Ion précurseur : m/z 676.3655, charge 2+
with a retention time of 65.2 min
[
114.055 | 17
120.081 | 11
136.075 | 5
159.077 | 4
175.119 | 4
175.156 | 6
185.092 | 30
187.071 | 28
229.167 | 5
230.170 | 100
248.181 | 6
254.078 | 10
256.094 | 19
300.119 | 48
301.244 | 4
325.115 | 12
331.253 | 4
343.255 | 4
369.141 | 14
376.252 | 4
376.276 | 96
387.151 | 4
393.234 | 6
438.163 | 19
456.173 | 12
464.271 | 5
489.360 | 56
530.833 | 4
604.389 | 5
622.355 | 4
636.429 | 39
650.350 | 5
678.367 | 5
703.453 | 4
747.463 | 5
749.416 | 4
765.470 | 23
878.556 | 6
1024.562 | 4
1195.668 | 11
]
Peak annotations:
- 114.055: b1
- 120.081: imm(F)
- 159.077: int(AD-CO)
- 185.092: b2
- 187.071: int(AD)
- 230.170: intact tag
- 300.119: b3
- 369.141: b4-H2O
- 376.276: y1
- 387.151: b4
- 456.173: b5-H2O
- 489.360: y2
- 636.429: y3
- 747.463: y4-H2O
- 765.470: y4
- 878.556: y5
First choice: (+42.01)-AADSSLEFLK(+229.16) (prob. 0.99)
Calculated mass: 1350.7234 Da | Cleavages seen: 9 of 9 | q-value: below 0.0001 | From protein: Phospholysine phosphohistidine inorganic pyrophosphate phosphatase (lhpp, A5PLK2) | Taxon: Danio rerio | Order taken from the database: none

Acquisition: Origin (species): Danio rerio. Experimental condition: material: testis; time: 21 days exposure. Protein digestion was performed with trypsin. The data come from Q Exactive.